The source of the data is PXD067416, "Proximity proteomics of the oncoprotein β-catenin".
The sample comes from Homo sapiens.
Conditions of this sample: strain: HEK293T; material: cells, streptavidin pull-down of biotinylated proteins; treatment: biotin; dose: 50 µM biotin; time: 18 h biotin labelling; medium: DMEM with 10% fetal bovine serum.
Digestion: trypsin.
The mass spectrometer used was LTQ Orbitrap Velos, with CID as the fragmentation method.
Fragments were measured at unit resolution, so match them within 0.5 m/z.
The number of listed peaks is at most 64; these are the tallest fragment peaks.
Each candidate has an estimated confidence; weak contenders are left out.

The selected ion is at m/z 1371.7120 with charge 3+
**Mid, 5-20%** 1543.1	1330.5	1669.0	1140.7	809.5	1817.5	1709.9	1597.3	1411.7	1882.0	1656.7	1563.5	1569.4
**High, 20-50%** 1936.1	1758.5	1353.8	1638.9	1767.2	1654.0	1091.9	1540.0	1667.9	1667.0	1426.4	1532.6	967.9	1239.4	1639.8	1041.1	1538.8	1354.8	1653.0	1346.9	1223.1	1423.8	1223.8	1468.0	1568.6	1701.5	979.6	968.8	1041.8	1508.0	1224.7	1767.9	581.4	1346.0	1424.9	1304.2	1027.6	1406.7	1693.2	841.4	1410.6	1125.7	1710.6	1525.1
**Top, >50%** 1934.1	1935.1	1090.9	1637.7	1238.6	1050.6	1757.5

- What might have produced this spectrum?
  * LYAVHQEGNKNVGLDIEAEVPAVKDMLEAGILDTYLGK (confident)

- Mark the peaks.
  y5 at 581.4; y7 at 809.5; b7 at 841.4; y9 at 979.6; b19 2+ at 1041.1; y10 at 1050.6; b20 2+ at 1090.9; b10 at 1140.7; y34 3+ at 1223.1; y23 2+ at 1238.6; b36 3+ at 1304.2; b25 2+ at 1346.0; b12 at 1353.8; b12 isotope at 1354.8; y13-NH3 at 1406.7; b13 at 1410.6; b13 isotope at 1411.7; y13 at 1423.8; y13 isotope at 1424.9; b27 2+ at 1468.0; b28 2+ at 1532.6; y14 at 1538.8; b31 2+ at 1653.0; y15 at 1667.0; y15 isotope at 1667.9; y32 2+ at 1701.5; b32 2+ at 1709.9; b33 2+ at 1767.2; b34 2+ at 1817.5; y18 at 1934.1; y18 isotope at 1935.1

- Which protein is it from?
  T-complex protein 1 subunit theta (CCT8, P50990), residues 467 to 504.

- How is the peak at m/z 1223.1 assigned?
  The ion y34 3+ gives the peak at m/z 1223.1; it corresponds to the last 34 residues (HQEGNKNVGLDIEAEVPAVKDMLEAGILDTYLGK), charge 3+.

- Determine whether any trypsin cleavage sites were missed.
  2 altogether: after K10 and K24.

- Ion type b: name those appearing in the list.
  b7, b10, b12, b13, b19, b20, b25, b27, b28, b31, b32, b33, b34 and b36.